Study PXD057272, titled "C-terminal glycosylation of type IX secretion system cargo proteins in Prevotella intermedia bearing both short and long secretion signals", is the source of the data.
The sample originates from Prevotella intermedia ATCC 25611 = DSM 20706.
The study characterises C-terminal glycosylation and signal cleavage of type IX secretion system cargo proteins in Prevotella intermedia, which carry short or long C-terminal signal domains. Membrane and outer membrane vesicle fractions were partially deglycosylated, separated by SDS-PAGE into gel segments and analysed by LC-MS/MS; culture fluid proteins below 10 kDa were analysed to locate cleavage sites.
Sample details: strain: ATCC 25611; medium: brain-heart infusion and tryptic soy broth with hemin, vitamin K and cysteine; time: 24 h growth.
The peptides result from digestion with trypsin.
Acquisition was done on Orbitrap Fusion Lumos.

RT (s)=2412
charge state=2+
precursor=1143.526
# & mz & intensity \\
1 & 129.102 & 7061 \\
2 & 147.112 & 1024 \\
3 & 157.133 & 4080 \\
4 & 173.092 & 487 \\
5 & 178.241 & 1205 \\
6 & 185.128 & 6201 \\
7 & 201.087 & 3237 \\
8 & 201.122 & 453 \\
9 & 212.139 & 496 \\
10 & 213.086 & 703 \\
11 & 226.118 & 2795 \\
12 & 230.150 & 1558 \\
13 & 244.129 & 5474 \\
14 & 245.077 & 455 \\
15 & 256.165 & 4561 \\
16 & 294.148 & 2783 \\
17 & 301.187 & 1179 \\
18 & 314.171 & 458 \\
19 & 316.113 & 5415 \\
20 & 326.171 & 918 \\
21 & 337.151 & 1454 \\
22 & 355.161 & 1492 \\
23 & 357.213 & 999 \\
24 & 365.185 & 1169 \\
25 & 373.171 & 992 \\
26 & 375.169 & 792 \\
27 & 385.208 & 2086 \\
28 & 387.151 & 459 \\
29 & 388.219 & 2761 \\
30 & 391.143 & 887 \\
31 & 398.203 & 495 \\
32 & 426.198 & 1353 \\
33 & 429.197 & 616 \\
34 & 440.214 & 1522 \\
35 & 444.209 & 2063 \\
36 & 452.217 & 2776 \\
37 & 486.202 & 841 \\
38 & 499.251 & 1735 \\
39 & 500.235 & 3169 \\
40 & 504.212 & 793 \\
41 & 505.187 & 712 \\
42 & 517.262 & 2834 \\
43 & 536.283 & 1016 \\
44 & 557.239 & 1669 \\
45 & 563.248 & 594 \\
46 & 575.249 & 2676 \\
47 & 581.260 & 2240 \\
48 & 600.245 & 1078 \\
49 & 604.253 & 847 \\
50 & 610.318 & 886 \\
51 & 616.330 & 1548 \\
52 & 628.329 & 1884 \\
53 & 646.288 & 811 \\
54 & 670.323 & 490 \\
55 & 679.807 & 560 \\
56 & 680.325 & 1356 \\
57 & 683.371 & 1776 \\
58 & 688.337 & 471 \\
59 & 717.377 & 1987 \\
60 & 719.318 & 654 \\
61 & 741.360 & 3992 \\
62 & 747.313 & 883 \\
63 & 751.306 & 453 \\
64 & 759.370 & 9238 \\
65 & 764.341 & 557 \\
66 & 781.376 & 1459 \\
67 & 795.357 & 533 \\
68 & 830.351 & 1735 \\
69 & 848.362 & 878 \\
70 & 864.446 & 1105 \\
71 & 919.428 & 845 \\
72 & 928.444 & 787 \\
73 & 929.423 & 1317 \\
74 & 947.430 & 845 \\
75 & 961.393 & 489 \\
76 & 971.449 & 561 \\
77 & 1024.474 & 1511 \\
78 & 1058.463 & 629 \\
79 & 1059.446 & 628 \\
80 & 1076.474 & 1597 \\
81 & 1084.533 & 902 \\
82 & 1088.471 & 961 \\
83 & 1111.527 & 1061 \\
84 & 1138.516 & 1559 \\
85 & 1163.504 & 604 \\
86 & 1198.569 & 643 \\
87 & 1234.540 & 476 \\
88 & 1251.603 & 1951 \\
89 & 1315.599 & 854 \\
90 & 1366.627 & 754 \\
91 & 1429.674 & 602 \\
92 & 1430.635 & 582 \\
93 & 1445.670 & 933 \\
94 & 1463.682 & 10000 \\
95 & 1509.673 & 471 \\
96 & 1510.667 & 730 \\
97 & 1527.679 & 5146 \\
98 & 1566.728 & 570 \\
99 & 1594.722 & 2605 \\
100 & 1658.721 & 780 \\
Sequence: AIAEDKMPDLNC[Carbamidomethyl]FTVESAM[Oxidation]K [high, 99%]
Modified residues: carbamidomethylation on C12 and oxidation on M19; Molecular formula: C96H156N24O34S3; Share of listed intensity explained: 72%; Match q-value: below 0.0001; Species: Prevotella intermedia; Order taken from the database: A1-I2
Annotation: y1-H2O (129.102), y1 (147.112), a2 (157.133), b2 (185.128), y2-CH4SO (230.150), b3 (256.165), y2 (294.148), y3-CH4SO (301.187), internal-IAE (314.171), internal-AED (316.113), internal-PDL (326.171), internal-EDK-H2O (355.161), a4 (357.213), y3 (365.185), internal-EDK (373.171), internal-DKM (375.169), b4 (385.208), y4-CH4SO (388.219), internal-IAED (429.197), internal-PDLN (440.214), internal-AEDK (444.209), y4 (452.217), b5 (500.235), internal-EDKM (504.212), y5-CH4SO (517.262), y5-H2O (563.248), y5 (581.260), internal-PDLNC[Carbamidomethyl] (600.245), b6-H2O (610.318), y6-CH4SO (616.330), b6 (628.329), b12++ (679.807), y6 (680.325), y7-CH4SO (717.377), b7-H2O (741.360), internal-PDLNC[Carbamidomethyl]F (747.313), b7 (759.370), y13++ (764.341), y7 (781.376), b14-NH3++ (795.357), y8-CH4SO (864.446), y8 (928.444), b9 (971.449), y9-CH4SO (1024.474), b10 (1084.533), y9 (1088.471), prec-CH4SO++ (1111.527), y10-CH4SO (1138.516), b11 (1198.569), y11-CH4SO (1251.603), y11 (1315.599), y12-CH4SO (1366.627), y12 (1430.635), y13-CH4SO (1463.682), y13-H2O (1509.673), y13-NH3 (1510.667), y13 (1527.679), y14-CH4SO (1594.722), y14 (1658.721)